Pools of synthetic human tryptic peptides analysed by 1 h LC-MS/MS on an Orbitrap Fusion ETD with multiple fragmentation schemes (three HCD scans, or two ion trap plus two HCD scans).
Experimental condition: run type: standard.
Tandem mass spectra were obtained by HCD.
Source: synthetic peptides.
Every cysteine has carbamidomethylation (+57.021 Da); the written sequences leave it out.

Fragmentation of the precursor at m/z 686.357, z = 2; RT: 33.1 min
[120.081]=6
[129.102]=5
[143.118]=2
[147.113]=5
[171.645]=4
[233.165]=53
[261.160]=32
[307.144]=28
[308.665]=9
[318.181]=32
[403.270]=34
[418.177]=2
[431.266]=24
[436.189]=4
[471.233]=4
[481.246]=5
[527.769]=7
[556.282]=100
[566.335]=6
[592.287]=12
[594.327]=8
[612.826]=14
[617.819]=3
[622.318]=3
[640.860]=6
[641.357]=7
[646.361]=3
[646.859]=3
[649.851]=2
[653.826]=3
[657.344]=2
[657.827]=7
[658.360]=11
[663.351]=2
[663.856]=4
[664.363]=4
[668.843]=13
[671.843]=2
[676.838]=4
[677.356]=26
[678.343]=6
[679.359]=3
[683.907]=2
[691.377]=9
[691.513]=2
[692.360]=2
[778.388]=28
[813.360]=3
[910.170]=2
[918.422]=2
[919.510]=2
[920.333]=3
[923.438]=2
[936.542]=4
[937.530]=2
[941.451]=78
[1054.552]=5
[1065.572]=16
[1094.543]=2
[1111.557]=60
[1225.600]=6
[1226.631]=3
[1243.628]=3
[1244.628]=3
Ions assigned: 147.113 = y1 +K | 307.144 = y2 +C | 436.189 = y3 +E | 592.287 = y4 +R | 778.388 = y6 +SV | 941.451 = y7 +Y | 471.233 = y7²⁺ | 527.769 = y8²⁺ +I | 1111.557 = y9 +G | 556.282 = y9²⁺ | 612.826 = y10²⁺ +I | 261.160 = b2 +FI | 318.181 = b3 +G | 431.266 = b4 +I | 594.327 = b5 +Y | 936.542 = b8 +SVR | 1065.572 = b9 +E | 1225.600 = b10 +C | 129.102 = y1-H2O | 418.177 = y3-H2O | 923.438 = y7-H2O | 1094.543 = y9-NH3 | 663.351 = b6-H2O | 919.510 = b8-NH3 | 233.165 = a2 | 403.270 = a4 | 566.335 = a5 | 677.356 = precursor-H2O²⁺ | 120.081 = imm F
First choice: FIGIYSVRECK
Assignment confidence: confident
Formula: C62H98N16O17S | Explained intensity: 81% | Residues whose order the peaks leave open: S6-V7